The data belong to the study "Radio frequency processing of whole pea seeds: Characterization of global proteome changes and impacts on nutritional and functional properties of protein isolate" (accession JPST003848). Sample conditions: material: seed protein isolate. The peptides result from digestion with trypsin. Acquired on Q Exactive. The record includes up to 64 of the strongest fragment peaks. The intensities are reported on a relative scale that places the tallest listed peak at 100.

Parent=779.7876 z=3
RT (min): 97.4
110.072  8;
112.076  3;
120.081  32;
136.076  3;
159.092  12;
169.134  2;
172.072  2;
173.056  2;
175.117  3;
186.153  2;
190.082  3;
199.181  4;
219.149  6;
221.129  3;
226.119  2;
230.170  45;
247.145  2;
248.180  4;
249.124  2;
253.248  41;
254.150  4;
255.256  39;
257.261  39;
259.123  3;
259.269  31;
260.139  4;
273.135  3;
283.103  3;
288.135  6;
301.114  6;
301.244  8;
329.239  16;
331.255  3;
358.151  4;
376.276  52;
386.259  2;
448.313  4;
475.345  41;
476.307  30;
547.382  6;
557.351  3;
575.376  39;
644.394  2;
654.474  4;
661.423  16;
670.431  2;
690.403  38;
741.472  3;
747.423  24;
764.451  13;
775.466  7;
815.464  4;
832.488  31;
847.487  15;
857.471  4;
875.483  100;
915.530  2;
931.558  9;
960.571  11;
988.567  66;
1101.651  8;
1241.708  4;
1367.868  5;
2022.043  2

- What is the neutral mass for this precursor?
  2336.341 Da, from (m/z − 1.00728) × 3.

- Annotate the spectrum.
  875.483 is b6, 988.567 is b7, 376.276 is y1, 230.170 is intact tag, 475.345 is y2, 575.376 is b3, 690.403 is b4, 120.081 is imm. F, 832.488 is y5, 476.307 is b2, 747.423 is b5, 329.239 is b1, 661.423 is y3, 847.487 is a6, 159.092 is imm. W, 960.571 is a7, 931.558 is y6, 1101.651 is b8, 301.244 is a1, 775.466 is y4, 547.382 is a3, 301.114 is int. N(deam)GQ, 219.149 is int. FV-CO, 448.313 is a2, 815.464 is y5-NH3, 1241.708 is b10-H2O, 857.471 is b6-H2O, 358.151 is int. GNW, 221.129 is int. TF-CO, 172.072 is int. GN, 249.124 is int. TF, 644.394 is y3-NH3, 247.145 is int. FV, 173.056 is int. N(deam)G

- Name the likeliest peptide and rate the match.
  * (tmt)-VFVN(deam)GQLIGTFVGNWVK(tmt)	99%

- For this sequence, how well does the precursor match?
  The expected m/z is 779.7839, making the error +4.8 ppm.

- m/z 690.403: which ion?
  What appears at m/z 690.403 is b4, namely the first 4 residues (VFVN), charge 1+.